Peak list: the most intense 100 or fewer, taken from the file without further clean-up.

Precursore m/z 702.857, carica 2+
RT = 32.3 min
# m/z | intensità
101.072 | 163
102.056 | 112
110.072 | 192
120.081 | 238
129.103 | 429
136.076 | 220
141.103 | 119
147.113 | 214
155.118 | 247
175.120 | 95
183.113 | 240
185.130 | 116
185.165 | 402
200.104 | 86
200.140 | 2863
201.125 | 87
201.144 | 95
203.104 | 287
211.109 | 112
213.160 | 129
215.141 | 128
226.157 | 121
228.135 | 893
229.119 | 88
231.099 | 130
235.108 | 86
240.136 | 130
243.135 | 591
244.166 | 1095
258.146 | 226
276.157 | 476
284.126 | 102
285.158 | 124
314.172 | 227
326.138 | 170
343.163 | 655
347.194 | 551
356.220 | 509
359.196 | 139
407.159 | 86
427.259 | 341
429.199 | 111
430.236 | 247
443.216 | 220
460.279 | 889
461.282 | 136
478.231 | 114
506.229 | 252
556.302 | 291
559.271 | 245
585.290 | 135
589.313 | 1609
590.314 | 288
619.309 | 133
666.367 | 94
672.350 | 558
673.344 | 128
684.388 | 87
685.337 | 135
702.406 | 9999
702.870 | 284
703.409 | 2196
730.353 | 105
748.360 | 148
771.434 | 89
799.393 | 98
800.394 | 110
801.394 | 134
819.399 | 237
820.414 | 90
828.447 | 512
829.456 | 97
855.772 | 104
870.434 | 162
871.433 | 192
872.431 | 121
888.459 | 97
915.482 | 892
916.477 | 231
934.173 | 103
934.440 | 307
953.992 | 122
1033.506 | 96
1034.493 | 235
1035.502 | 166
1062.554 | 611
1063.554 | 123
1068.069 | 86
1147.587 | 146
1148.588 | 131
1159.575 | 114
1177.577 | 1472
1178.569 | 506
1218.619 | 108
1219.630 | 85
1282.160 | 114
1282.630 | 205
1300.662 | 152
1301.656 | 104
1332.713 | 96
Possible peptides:
  NIDFSGVLEADPK (99%)
Chemical formula: C62H97N15O22; Monoisotopic mass: 1403.6933 Da; Bond coverage: 11 of 12; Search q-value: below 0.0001; Protein's organism: Nitratidesulfovibrio vulgaris; Observed mass: 1403.699 Da
Ion assignments: 102.056 (immonium E), 120.081 (immonium F), 129.103 (y1-H2O+), 147.113 (y1+), 185.165 (int VL-CO), 200.140 (a2+), 201.125 (int ID-CO), 201.144 (a2+ isotope), 211.109 (b2-NH3+), 213.160 (int VL), 215.141 (int LE-CO), 226.157 (y2-H2O+), 228.135 (b2+), 229.119 (int ID), 235.108 (int FS), 243.135 (int LE), 244.166 (y2+), 284.126 (int ADP), 314.172 (int LEA), 326.138 (b3-NH3+), 343.163 (b3+), 359.196 (y3+), 407.159 (int DFSG), 429.199 (int LEAD), 430.236 (y4+), 559.271 (y5+), 672.350 (y6+), 771.434 (y7+), 828.447 (y8+), 829.456 (y8+ isotope), 915.482 (y9+), 916.477 (y9+ isotope), 1062.554 (y10+), 1063.554 (y10+ isotope), 1159.575 (y11-H2O+), 1177.577 (y11+)

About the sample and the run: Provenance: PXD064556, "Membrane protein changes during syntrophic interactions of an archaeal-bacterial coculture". The study covers Nitratidesulfovibrio vulgaris str. Hildenborough and Methanococcus maripaludis S2. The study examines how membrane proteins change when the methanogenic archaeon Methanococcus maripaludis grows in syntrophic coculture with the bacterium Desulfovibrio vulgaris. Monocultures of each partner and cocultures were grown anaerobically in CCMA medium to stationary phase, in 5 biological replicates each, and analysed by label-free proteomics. Recorded for this sample: material: whole cells; medium: CCMA medium, anaerobic, 37 °C; time: stationary phase. Peptides were produced with trypsin as the protease. Precursors were fragmented using HCD; instrument: Orbitrap Exploris 480.